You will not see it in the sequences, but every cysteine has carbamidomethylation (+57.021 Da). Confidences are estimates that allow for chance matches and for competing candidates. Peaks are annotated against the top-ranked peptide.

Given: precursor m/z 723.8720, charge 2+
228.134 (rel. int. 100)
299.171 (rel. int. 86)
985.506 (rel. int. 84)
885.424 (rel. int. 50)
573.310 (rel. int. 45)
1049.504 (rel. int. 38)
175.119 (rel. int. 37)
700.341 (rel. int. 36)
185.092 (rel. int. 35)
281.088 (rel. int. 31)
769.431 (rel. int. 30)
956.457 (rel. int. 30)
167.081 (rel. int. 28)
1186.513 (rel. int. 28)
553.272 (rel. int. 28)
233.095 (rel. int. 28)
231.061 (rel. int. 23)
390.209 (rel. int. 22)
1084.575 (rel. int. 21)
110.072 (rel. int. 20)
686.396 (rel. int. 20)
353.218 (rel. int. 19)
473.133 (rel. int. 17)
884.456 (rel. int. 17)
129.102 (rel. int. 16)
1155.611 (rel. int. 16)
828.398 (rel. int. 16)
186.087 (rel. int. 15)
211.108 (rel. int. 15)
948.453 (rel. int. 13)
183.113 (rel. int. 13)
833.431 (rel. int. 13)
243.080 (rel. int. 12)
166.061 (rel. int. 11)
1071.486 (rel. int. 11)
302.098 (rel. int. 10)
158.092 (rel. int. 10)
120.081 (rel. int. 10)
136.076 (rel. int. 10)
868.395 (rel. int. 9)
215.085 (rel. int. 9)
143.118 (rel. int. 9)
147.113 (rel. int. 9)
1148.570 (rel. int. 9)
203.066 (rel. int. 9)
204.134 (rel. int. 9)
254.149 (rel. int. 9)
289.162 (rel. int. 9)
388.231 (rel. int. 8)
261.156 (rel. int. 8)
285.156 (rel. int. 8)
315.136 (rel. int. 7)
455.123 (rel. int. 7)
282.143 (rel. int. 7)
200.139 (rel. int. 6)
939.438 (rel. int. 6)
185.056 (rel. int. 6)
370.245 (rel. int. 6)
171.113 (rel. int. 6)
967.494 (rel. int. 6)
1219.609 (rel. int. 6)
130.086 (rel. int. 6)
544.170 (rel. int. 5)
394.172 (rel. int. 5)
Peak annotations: y1-NH3+ = 158.092 | y1+ = 175.119 | a2+ = 200.139 | b2-NH3+ = 211.108 | b2+ = 228.134 | b3-NH3+ = 282.143 | internal NAV = 285.156 | b3+ = 299.171 | y3+ = 388.231 | y5+ = 573.310 | y6+ = 686.396 | y7-CH4SO+ = 769.431 | y7+ = 833.431 | y8-CH4SO+ = 884.456 | y8+ = 948.453 | y9-CH4SO+ = 985.506 | y9+ = 1049.504 | y10-CH4SO+ = 1084.575 | y10+ = 1148.570 | y11-CH4SO+ = 1155.611 | y11+ = 1219.609
Possible sequences: {"LNAVTDM(ox)IGQNVR": "99%"}
Modified residues: oxidation on M7
Molecular formula: C59H103N19O21S
Precursor error: -0.1 ppm
Explained intensity: 47%
Bonds covered: 9 of 12

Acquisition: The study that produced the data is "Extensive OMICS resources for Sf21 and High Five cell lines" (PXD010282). Species in the dataset: Spodoptera frugiperda and Trichoplusia ni. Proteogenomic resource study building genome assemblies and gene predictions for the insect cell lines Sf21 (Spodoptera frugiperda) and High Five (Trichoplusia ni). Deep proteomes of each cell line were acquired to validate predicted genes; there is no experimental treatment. The sample: strain: Sf21; material: cells; extract: tryptic peptides, high pH reversed-phase prefractionated; method: MaxQuant Andromeda peak list, HCD FTMS. Digestion of the proteins employed trypsin. Peaks come from MaxQuant's processed lists, in which most multiply charged fragments are given as 1+.